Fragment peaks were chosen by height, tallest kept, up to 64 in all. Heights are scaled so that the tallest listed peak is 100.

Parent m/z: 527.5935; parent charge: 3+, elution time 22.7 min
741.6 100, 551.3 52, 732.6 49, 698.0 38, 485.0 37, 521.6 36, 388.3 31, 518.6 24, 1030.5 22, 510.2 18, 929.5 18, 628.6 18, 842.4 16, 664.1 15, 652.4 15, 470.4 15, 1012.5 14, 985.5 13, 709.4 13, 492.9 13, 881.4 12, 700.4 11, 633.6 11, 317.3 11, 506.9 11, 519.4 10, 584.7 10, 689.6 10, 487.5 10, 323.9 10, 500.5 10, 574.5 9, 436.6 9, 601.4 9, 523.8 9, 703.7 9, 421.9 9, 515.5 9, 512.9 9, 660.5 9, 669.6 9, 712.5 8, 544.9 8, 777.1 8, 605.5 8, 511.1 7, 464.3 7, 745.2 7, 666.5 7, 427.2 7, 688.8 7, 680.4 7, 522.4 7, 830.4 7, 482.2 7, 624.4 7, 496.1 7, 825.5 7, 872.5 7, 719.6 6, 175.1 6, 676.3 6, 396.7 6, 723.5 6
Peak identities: y1 +R (175.1) | y3 +AA (317.3) | y4 +A (388.3) | y5 +Y (551.3) | y6 +T (652.4) | y7 +G (709.4) | y8 +D(+57.02) (881.4) | y11^2 +RVE (633.6) | y12^2 +E (698.0) | y13^2 +S (741.6) | b6 (700.4) | b7 +D(+57.02) (872.5) | b8 +G (929.5) | b9 +T (1030.5) | y13-H2O^2 (732.6) | b9-H2O (1012.5) | b9-H2O^2 (506.9) | precursor-H2O^3 (521.6)
Candidates, best first:
1) VSERVED(+57.02)GTYAAAR, 85%
2) none of these, 15%
Molecular formula: C65H105N21O25
Calculated monoisotopic mass: 1579.7590 Da
Error: -0.2 ppm
Share of listed intensity explained: 50%
Bond coverage: 10 of 13
Stretches of unproven order: R4-E6

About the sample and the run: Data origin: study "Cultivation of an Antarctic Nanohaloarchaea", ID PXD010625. The sample: run type: fraction series; organism: Candidatus Nanohaloarchaeum antarcticus with Halorubrum lacusprofundi (enrichment co-culture); material: cells (whole cell protein extract); extract: SDS-PAGE gel slice, in-gel trypsin digest; fraction: gel slice 52-95 kDa. Cleaved with trypsin. Data acquired on Orbitrap Fusion Lumos. Low-resolution MS/MS; allow 0.5 m/z on fragment masses.